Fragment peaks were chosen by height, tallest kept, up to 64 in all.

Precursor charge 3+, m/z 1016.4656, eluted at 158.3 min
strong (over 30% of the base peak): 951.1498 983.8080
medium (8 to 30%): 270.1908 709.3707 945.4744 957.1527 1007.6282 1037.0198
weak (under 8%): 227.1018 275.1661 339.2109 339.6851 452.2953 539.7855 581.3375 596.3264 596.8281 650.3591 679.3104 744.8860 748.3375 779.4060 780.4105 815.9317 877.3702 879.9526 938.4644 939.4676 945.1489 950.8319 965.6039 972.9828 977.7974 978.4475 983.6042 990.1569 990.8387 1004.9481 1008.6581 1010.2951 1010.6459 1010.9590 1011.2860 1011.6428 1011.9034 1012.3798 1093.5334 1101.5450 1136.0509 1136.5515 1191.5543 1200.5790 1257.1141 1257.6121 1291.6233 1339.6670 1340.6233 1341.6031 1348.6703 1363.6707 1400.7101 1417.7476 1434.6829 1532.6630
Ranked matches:
1. RLS[Phospho]LES[Phospho]EGAGEGAAAAPELSALEEAFRR (0.99)
Modifications: phosphorylation on S3 and phosphorylation on S6
Elemental formula: C122H201N37O50P2
Monoisotopic mass: 3046.3798 Da
Intensity explained: 42%
Bond coverage: 14 of 27
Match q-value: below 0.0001
Neutral mass: 3046.375 Da
Order taken from the database: R1-L2, S3-E5, G8-A9, G10-E11, G12-A13, P17-E18, S20-E23, A25-R28
Annotated peaks:
- 270.1908: b(2)
- 275.1661: y(4)^2
- 339.2109: b(3)-H3PO4
- 339.6851: y(5)^2
- 452.2953: b(4)-H3PO4
- 539.7855: y(9)^2
- 581.3375: b(5)-H3PO4
- 596.3264: y(10)^2
- 596.8281: y(10)^2 iso1
- 679.3104: b(5)
- 709.3707: y(12)^2
- 744.8860: y(13)^2
- 748.3375: b(6)-H3PO4
- 780.4105: y(14)^2
- 815.9317: y(15)^2
- 877.3702: b(7)-H3PO4
- 879.9526: y(17)^2
- 972.9828: y(19)^2
- 983.8080: prec-H3PO4^3
- 1037.0198: y(21)^2
- 1101.5450: y(22)^2
- 1136.0509: y(23)-H3PO4^2
- 1136.5515: y(23)-H3PO4^2 iso1
- 1200.5790: y(24)-H3PO4^2
- 1257.1141: y(25)-H3PO4^2
- 1257.6121: y(25)-H3PO4^2 iso1
- 1340.6233: y(26)-H3PO4^2
- 1400.7101: y(12)-NH3
- 1417.7476: y(12)
- 1532.6630: b(16)-H3PO4

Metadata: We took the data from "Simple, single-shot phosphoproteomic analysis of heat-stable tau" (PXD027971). The study's record names Macaca mulatta and Rattus norvegicus. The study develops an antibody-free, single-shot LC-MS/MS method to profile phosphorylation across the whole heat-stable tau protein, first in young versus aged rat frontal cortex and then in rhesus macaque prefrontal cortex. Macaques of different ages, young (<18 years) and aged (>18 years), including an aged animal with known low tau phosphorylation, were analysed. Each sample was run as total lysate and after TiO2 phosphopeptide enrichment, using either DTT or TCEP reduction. Experimental condition: material: dorsolateral prefrontal cortex; time: 25.3 years of age; age group: aged; extract: heat-stable fraction, total lysate (unenriched). Digestion: trypsin. The peptides were measured on Q Exactive.